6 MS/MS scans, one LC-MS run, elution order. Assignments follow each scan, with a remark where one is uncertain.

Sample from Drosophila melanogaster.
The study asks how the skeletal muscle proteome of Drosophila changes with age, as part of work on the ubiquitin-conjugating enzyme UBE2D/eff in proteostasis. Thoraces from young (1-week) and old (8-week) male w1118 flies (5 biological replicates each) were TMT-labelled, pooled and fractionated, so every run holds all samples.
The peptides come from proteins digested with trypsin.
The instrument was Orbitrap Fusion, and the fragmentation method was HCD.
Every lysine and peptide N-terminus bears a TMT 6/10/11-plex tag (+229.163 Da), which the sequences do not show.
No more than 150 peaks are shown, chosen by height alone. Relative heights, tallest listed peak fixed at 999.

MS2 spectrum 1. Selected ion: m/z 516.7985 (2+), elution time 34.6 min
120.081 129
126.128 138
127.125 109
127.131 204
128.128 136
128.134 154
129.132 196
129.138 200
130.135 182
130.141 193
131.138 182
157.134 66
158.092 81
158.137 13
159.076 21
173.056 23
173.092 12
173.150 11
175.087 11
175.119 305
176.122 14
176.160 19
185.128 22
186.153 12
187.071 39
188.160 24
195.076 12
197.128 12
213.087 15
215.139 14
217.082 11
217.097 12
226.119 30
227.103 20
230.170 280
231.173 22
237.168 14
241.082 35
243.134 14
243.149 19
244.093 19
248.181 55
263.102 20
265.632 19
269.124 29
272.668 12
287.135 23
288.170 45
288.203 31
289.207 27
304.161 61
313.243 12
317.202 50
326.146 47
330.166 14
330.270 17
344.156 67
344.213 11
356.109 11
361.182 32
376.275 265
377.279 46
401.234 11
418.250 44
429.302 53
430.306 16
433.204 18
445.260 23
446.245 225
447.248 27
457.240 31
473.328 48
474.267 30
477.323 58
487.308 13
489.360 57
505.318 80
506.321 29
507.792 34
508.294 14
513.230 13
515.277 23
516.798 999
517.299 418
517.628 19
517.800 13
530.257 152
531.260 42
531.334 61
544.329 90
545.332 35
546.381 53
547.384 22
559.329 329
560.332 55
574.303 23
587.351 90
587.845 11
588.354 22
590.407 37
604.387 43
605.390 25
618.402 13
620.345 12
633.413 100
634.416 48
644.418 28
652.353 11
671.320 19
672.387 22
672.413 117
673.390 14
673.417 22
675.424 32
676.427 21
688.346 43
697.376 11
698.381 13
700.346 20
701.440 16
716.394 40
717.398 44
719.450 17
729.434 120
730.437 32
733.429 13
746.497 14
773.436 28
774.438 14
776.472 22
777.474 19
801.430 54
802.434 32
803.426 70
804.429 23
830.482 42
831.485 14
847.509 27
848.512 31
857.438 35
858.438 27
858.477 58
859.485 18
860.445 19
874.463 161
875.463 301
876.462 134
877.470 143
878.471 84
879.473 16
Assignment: SELIGER, 0.90
Elemental formula: C41[13C]4H78N11[15N]O15; Neutral mass: 1031.582 Da
Identified fragments: 126.128: reporter ion, 127.125: reporter ion, 127.131: reporter ion, 128.128: reporter ion, 128.134: reporter ion, 129.132: reporter ion, 129.138: reporter ion, 130.135: reporter ion, 130.141: reporter ion, 131.138: reporter ion, 158.092: y1-NH3, 175.119: y1, 176.122: y1 13C, 230.170: cleaved tag, 231.173: cleaved tag 13C, 287.135: y2-NH3, 304.161: y2, 317.202: b1, 344.156: y3-NH3, 361.182: y3, 418.250: a2, 446.245: b2, 447.248: b2 13C, 457.240: y4-NH3, 474.267: y4, 507.792: precursor-H2O++, 508.294: precursor-H2O++ 13C, 516.798: precursor++, 517.299: precursor++ 13C, 517.800: precursor++ 13C2, 531.334: a3, 559.329: b3, 560.332: b3 13C, 587.351: y5, 588.354: y5 13C, 644.418: a4, 672.413: b4, 673.417: b4 13C, 698.381: y6-H2O, 701.440: a5, 716.394: y6, 729.434: b5, 730.437: b5 13C, 830.482: a6, 831.485: a6 13C, 858.477: b6, 859.485: b6 13C

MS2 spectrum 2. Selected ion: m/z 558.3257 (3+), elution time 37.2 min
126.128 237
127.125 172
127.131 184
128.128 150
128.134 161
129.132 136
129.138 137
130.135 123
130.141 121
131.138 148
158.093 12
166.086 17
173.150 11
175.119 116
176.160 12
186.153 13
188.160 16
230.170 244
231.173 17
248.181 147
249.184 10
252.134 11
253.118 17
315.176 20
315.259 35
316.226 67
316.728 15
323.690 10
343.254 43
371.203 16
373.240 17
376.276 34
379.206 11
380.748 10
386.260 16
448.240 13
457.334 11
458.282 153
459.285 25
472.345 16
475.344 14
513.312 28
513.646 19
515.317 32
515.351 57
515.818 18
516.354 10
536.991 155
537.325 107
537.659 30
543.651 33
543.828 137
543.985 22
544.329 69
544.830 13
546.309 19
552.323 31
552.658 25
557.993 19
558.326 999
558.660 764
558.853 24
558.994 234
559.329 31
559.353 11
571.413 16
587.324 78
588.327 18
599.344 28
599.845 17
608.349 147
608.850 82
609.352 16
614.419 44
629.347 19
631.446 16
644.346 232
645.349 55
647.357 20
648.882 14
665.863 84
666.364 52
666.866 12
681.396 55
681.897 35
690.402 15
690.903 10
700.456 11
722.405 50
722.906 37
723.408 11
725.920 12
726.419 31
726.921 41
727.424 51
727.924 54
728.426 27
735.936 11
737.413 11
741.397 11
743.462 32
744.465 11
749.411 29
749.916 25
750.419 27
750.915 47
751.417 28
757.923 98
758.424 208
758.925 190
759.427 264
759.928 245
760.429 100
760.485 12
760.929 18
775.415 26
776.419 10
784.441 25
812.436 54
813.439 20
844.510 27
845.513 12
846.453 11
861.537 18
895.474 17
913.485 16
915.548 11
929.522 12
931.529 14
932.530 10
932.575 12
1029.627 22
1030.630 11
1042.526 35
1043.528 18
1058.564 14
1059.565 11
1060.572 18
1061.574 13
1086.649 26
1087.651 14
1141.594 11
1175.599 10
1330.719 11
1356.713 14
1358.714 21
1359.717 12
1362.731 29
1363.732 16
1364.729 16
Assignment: WNGPQTERVK, 0.70
Neutral mass: 1671.955 Da
Identified fragments: 126.128: reporter ion, 127.125: reporter ion, 127.131: reporter ion, 128.128: reporter ion, 128.134: reporter ion, 129.132: reporter ion, 129.138: reporter ion, 130.135: reporter ion, 130.141: reporter ion, 131.138: reporter ion, 230.170: cleaved tag, 231.173: cleaved tag 13C, 316.226: y3++, 316.728: y3++ 13C, 376.276: y1, 380.748: y4++, 457.334: y2-H2O, 475.344: y2, 543.828: y7++, 544.329: y7++ 13C, 544.830: y7++ 13C2, 552.323: precursor-H2O+++, 552.658: precursor-H2O+++ 13C, 558.326: precursor+++, 558.660: precursor+++ 13C, 558.994: precursor+++ 13C2, 559.329: precursor+++ 13C3, 614.419: y3-NH3, 631.446: y3, 743.462: y4-NH3, 744.465: y4-NH3 13C, 760.485: y4, 844.510: y5-NH3, 845.513: y5-NH3 13C, 861.537: y5, 1042.526: b7, 1043.528: b7 13C, 1086.649: y7, 1087.651: y7 13C

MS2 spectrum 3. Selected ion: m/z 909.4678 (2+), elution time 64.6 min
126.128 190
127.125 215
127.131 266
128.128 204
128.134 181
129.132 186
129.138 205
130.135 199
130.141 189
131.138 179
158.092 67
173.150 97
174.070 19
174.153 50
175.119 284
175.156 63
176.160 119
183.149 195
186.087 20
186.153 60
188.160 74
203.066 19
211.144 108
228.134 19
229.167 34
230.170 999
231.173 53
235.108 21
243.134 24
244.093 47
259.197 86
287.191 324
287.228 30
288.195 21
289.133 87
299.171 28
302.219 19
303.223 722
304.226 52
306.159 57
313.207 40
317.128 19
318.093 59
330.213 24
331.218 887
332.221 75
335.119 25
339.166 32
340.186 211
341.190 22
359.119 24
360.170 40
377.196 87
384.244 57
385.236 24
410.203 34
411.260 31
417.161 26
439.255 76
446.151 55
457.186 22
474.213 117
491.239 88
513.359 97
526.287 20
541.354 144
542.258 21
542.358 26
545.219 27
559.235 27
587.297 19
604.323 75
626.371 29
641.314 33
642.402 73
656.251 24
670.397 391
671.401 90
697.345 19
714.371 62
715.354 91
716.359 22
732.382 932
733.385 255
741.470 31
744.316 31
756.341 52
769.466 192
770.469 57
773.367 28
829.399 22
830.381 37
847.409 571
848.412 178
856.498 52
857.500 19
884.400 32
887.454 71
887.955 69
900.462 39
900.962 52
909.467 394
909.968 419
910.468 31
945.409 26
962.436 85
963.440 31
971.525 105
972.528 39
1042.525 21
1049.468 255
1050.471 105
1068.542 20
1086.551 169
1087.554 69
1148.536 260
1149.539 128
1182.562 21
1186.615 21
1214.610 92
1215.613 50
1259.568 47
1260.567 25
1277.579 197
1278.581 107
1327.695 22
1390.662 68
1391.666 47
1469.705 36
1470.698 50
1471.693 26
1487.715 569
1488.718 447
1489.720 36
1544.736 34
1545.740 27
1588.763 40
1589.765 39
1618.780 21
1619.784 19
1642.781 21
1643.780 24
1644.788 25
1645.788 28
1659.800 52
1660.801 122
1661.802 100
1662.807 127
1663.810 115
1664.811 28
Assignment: TPIEVSDDQLNAMR, 0.99
Elemental formula: C73[13C]4H129N20[15N]O27S; Neutral mass: 1816.921 Da
Identified fragments: 126.128: reporter ion, 127.125: reporter ion, 127.131: reporter ion, 128.128: reporter ion, 128.134: reporter ion, 129.132: reporter ion, 129.138: reporter ion, 130.135: reporter ion, 130.141: reporter ion, 131.138: reporter ion, 158.092: y1-NH3, 175.119: y1, 183.149: int(PI-CO), 186.087: int(NA), 203.066: int(SD), 211.144: int(PI), 228.134: int(LN), 230.170: cleaved tag, 231.173: cleaved tag 13C, 243.134: int(IE), 244.093: int(DQ), 289.133: y2-NH3, 299.171: int(LNA), 303.223: a1, 304.226: a1 13C, 306.159: y2, 317.128: int(NAM), 318.093: int(SDD), 331.218: b1, 332.221: b1 13C, 340.186: int(PIE), 341.190: int(PIE) 13C, 359.119: int(DDQ), 360.170: y3-NH3, 377.196: y3, 417.161: int(VSDD), 439.255: int(PIEV), 446.151: int(SDDQ), 474.213: y4-NH3, 491.239: y4, 513.359: a3, 526.287: int(PIEVS), 541.354: b3, 542.358: b3 13C, 587.297: y5-NH3, 604.323: y5, 641.314: int(PIEVSD), 642.402: a4, 670.397: b4, 671.401: b4 13C, 715.354: y6-NH3, 716.359: y6-NH3 13C, 732.382: y6, 733.385: y6 13C, 741.470: a5, 769.466: b5, 770.469: b5 13C, 829.399: y7-H2O, 830.381: y7-NH3, 847.409: y7, 848.412: y7 13C, 856.498: b6, 857.500: b6 13C, 900.462: precursor-H2O++, 900.962: precursor-NH3++, 909.467: precursor++, 909.968: precursor++ 13C, 910.468: precursor++ 13C2, 945.409: y8-NH3, 962.436: y8, 963.440: y8 13C, 971.525: b7, 972.528: b7 13C, 1049.468: y9, 1050.471: y9 13C, 1068.542: b8-H2O, 1086.551: b8, 1087.554: b8 13C, 1148.536: y10, 1149.539: y10 13C, 1186.615: a9, 1214.610: b9, 1215.613: b9 13C, 1259.568: y11-H2O, 1260.567: y11-H2O 13C, 1277.579: y11, 1278.581: y11 13C, 1327.695: b10, 1390.662: y12, 1391.666: y12 13C, 1469.705: y13-H2O, 1470.698: y13-NH3, 1471.693: y13-NH3 13C, 1487.715: y13, 1488.718: y13 13C, 1489.720: y13 13C2

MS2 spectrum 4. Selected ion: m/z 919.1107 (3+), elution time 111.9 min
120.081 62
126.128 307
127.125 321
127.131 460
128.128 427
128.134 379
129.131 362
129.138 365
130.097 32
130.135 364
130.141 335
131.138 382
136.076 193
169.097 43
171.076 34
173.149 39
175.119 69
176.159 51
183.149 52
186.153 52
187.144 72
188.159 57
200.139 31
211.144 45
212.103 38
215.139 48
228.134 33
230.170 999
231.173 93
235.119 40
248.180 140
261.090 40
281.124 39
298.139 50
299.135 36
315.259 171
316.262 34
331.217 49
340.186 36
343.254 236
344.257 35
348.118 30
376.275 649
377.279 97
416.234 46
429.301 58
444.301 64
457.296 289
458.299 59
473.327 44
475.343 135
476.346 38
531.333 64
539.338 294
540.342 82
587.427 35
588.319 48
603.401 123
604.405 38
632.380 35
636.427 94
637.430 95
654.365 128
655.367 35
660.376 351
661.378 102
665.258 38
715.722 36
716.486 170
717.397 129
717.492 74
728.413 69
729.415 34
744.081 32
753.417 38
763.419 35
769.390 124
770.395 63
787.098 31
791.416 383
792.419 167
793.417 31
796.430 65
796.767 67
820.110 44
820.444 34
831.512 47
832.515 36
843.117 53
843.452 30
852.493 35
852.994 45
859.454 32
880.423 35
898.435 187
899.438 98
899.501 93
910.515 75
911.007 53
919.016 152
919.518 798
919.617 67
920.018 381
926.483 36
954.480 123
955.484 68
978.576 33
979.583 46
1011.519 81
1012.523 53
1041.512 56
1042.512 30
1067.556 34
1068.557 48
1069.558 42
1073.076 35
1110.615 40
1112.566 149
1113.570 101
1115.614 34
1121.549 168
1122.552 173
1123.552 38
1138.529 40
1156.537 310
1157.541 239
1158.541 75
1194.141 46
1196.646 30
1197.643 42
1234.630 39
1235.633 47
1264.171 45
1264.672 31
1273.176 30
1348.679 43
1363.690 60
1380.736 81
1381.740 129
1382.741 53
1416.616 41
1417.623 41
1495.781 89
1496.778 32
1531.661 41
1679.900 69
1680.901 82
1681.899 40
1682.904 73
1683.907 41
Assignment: TLSEMYSDMENITIEDDYK, 0.99
Elemental formula: C113[13C]8H189N23[15N]2O43S2; Neutral mass: 2754.310 Da
Identified fragments: 126.128: reporter ion, 127.125: reporter ion, 127.131: reporter ion, 128.128: reporter ion, 128.134: reporter ion, 129.131: reporter ion, 129.138: reporter ion, 130.135: reporter ion, 130.141: reporter ion, 131.138: reporter ion, 136.076: immonium Y, 230.170: cleaved tag, 231.173: cleaved tag 13C, 331.217: b1, 376.275: y1, 377.279: y1 13C, 444.301: b2, 531.333: b3, 539.338: y2, 540.342: y2 13C, 632.380: a4, 654.365: y3, 655.367: y3 13C, 660.376: b4, 661.378: b4 13C, 763.419: a5, 769.390: y4, 770.395: y4 13C, 791.416: b5, 792.419: b5 13C, 793.417: b5 13C2, 880.423: y5-H2O, 898.435: y5, 899.438: y5 13C, 926.483: a6, 954.480: b6, 955.484: b6 13C, 1011.519: y6, 1012.523: y6 13C, 1041.512: b7, 1042.512: b7 13C, 1112.566: y7, 1113.570: y7 13C, 1138.529: b8-H2O, 1156.537: b8, 1157.541: b8 13C, 1158.541: b8 13C2, 1416.616: b10, 1417.623: b10 13C

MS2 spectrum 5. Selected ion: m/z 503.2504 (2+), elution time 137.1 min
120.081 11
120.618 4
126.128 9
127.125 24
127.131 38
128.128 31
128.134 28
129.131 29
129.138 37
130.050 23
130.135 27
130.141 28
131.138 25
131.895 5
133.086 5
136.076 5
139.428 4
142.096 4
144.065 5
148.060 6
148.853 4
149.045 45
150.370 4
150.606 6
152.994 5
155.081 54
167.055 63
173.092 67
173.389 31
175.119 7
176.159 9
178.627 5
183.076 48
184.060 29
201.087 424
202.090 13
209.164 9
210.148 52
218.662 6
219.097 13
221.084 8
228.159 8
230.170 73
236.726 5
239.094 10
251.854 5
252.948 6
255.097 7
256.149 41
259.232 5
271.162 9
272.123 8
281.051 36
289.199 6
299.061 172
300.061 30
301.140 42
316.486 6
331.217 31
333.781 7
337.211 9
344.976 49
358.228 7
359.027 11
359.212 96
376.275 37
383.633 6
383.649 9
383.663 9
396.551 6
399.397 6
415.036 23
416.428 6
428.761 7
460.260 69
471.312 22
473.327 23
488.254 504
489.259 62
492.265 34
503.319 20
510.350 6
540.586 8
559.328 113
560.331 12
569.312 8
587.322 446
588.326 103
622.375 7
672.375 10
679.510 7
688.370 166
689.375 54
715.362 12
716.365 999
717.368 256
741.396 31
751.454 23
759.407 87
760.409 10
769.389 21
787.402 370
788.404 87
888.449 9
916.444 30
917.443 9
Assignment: EEVEAEA, 0.80
Neutral mass: 1004.486 Da
Identified fragments: 126.128: reporter ion, 127.125: reporter ion, 127.131: reporter ion, 128.128: reporter ion, 128.134: reporter ion, 129.131: reporter ion, 129.138: reporter ion, 130.135: reporter ion, 130.141: reporter ion, 131.138: reporter ion, 201.087: y2-H2O, 202.090: y2-H2O 13C, 219.097: y2, 230.170: cleaved tag, 272.123: y3-H2O, 331.217: a1, 359.212: b1, 460.260: a2, 488.254: b2, 489.259: b2 13C, 559.328: a3, 560.331: a3 13C, 569.312: b3-H2O, 587.322: b3, 588.326: b3 13C, 688.370: a4, 689.375: a4 13C, 716.365: b4, 717.368: b4 13C, 759.407: a5, 760.409: a5 13C, 769.389: b5-H2O, 787.402: b5, 788.404: b5 13C, 888.449: a6, 916.444: b6, 917.443: b6 13C

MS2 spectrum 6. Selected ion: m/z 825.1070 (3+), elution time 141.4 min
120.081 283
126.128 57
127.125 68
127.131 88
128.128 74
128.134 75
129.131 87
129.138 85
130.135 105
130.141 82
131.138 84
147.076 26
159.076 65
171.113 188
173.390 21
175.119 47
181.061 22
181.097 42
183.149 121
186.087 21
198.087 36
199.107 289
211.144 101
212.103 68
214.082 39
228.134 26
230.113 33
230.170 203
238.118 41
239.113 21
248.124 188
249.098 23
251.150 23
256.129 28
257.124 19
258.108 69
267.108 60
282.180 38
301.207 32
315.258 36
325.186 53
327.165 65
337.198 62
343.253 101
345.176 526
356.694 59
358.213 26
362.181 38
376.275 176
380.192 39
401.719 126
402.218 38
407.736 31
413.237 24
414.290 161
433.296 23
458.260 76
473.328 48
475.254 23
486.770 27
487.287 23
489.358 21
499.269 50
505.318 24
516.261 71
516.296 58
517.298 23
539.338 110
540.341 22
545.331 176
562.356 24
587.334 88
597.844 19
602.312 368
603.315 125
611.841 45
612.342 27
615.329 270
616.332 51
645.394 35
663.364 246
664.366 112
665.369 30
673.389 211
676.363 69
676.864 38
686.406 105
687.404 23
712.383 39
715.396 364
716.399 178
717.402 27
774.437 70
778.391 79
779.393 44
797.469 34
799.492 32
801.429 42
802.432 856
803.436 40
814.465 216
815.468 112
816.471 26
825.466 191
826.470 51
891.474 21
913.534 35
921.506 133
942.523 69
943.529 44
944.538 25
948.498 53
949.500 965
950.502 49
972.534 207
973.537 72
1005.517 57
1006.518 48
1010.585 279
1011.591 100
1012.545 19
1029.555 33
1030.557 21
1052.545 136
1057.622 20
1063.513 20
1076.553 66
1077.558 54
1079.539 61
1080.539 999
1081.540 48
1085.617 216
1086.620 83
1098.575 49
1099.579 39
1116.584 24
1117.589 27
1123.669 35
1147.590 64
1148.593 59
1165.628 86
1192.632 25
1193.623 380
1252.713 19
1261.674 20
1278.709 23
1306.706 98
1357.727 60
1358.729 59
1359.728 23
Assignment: AWDIVQSSPLAANIDFPLMR, 0.99
Elemental formula: C110[13C]4H178N27[15N]O31S; Neutral mass: 2472.299 Da
Identified fragments: 120.081: immonium F, 126.128: reporter ion, 127.125: reporter ion, 127.131: reporter ion, 128.128: reporter ion, 128.134: reporter ion, 129.131: reporter ion, 129.138: reporter ion, 130.135: reporter ion, 130.141: reporter ion, 131.138: reporter ion, 175.119: y1, 230.170: cleaved tag, 301.207: b1, 487.287: b2, 499.269: y4-NH3, 516.296: y4, 517.298: y4 13C, 602.312: b3, 603.315: b3 13C, 663.364: y5, 664.366: y5 13C, 665.369: y5 13C2, 687.404: a4, 715.396: b4, 716.399: b4 13C, 717.402: b4 13C2, 778.391: y6, 779.393: y6 13C, 814.465: b5, 815.468: b5 13C, 816.471: b5 13C2, 891.474: y7, 942.523: b6, 943.529: b6 13C, 944.538: b6 13C2, 1005.517: y8, 1006.518: y8 13C, 1029.555: b7, 1030.557: b7 13C, 1076.553: y9, 1077.558: y9 13C, 1098.575: b8-H2O, 1099.579: b8-H2O 13C, 1116.584: b8, 1117.589: b8 13C, 1147.590: y10, 1148.593: y10 13C, 1357.727: y12, 1358.729: y12 13C, 1359.728: y12 13C2
Looks chimeric with: GDNVPIFLHEIPNLFYK (3+, m/z 825.47): 376.275: y1, 402.218: b2, 516.261: b3, 539.338: y2, 615.329: b4, 686.406: y3, 712.383: b5, 799.492: y4, 825.466: b6, 913.534: y5, 972.534: b7, 1010.585: y6, 1085.617: b8, 1123.669: y7, 1252.713: y8